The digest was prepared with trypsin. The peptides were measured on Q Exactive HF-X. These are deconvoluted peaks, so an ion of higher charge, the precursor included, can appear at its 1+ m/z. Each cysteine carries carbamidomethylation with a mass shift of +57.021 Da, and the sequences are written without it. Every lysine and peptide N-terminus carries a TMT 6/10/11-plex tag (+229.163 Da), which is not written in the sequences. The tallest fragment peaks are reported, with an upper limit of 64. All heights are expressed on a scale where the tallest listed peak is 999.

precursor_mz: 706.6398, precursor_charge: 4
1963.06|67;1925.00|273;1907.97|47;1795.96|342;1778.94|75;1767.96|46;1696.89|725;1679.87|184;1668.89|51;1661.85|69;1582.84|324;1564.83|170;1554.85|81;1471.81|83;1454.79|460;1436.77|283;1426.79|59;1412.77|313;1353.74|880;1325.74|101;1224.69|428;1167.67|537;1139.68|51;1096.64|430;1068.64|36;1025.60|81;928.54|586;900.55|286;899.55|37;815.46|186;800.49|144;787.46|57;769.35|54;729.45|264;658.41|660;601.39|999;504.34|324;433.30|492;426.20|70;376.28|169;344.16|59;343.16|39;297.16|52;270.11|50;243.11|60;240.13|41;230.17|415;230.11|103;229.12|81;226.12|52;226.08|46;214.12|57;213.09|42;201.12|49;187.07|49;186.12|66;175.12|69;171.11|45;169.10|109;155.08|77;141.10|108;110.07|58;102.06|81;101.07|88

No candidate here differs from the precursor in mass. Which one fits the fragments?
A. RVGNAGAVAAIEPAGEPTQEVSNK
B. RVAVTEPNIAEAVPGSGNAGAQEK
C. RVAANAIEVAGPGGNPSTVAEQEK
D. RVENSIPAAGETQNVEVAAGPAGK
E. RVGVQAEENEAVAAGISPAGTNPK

D - RVENSIPAAGETQNVEVAAGPAGK. Series b and y, matched ions: 3 for A, 2 for B, 1 for C, 20 for D and 2 for E.

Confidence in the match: very high, 99%
Peak assignments: {"imm. Q": 101.07, "imm. E": 102.06, "PA-CO internal": 141.10, "GP internal": 155.08, "PA internal": 169.10, "VA internal": 171.11, "NV-CO internal": 186.12, "GE internal": 187.07, "SI internal": 201.12, "NV internal": 214.12, "AGP internal": 226.12, "VE internal": 229.12, "TQ internal": 230.11, "tag ion": 230.17, "PAA internal": 240.13, "QN internal": 243.11, "PAAG internal": 297.16, "VEN internal": 343.16, "TQN internal": 344.16, "y1": 376.28, "PAAGE internal": 426.20, "y2": 433.30, "y3": 504.34, "y4": 601.39, "y5": 658.41, "y6": 729.45, "a5": 787.46, "y7": 800.49, "b5": 815.46, "y8": 899.55, "a6": 900.55, "b6": 928.54, "b7": 1025.60, "a8": 1068.64, "b8": 1096.64, "a9": 1139.68, "b9": 1167.67, "b10": 1224.69, "a11": 1325.74, "b11": 1353.74, "a12": 1426.79, "b12-H2O": 1436.77, "b12": 1454.79, "a13": 1554.85, "b13-H2O": 1564.83, "b13": 1582.84, "a14": 1668.89, "b14-NH3": 1679.87, "b14": 1696.89, "a15": 1767.96, "b15-NH3": 1778.94, "b15": 1795.96, "b16-NH3": 1907.97, "b16": 1925.00}